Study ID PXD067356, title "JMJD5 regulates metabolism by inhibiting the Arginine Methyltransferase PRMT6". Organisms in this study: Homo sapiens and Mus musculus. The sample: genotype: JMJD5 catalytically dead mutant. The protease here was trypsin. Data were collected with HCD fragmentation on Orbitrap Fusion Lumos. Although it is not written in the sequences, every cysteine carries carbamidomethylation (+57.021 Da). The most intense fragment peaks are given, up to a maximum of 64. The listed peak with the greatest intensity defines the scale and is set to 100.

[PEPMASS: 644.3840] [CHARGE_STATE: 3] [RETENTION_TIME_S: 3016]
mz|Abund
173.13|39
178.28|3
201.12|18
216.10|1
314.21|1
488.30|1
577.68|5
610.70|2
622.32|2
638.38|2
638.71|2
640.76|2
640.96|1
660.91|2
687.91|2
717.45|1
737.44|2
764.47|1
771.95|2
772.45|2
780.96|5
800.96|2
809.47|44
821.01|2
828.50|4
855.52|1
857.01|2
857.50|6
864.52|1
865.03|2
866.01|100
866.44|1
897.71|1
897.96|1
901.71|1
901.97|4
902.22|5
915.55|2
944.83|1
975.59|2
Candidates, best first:
* TVIGSVLLRELKPVLSQG and a sodium ion in place of a proton (+21.982 Da), position not fixed by the fragments, very likely, 90%
Measured neutral mass: 1930.130 Da
Fragment matches: 173.13 [a2], 201.12 [b2], 216.10 [int(SQ)], 314.21 [b3], 577.68 [y16^3], 610.70 [y17^3], 638.38 [precursor-H2O^3], 638.71 [precursor-NH3^3], 687.91 [y12^2], 737.44 [y13^2], 764.47 [b14^2], 771.95 [y14-H2O^2], 772.45 [y14-NH3^2], 780.96 [y14^2], 800.96 [y15-NH3^2], 809.47 [y15^2], 821.01 [b15^2], 855.52 [b16-H2O^2], 857.01 [y16-H2O^2], 857.50 [y16-NH3^2], 864.52 [b16^2], 865.03 [b16^2 isotope], 866.01 [y16^2], 915.55 [y17^2]